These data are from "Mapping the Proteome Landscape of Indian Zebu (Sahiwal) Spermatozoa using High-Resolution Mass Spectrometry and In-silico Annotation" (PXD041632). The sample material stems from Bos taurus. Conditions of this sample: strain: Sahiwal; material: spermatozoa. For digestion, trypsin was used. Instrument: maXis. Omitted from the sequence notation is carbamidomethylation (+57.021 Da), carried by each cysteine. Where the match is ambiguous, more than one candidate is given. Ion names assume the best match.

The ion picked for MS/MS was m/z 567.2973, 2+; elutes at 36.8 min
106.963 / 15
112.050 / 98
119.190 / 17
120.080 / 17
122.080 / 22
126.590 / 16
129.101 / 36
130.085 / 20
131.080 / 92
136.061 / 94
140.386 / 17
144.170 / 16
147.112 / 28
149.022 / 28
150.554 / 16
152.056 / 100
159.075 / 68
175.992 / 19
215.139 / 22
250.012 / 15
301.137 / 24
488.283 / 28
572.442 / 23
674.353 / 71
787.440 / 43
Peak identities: 147.112 (y1+ +K); 488.283 (y4+ +NVQ); 674.353 (y5+ +W); 787.440 (y6+ +L); 159.075 (b2+ +SA); 129.101 (y1-H2O+); 130.085 (y1-NH3+); 131.080 (a2+)
Ranked matches:
- SASTLWNVQK, 99%
Molecular formula: C50H80N14O16; Precursor mass error: -6.7 ppm; Bonds covered: 5 of 9; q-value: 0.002; Organism: Bos taurus; Precursor neutral mass: 1132.580 Da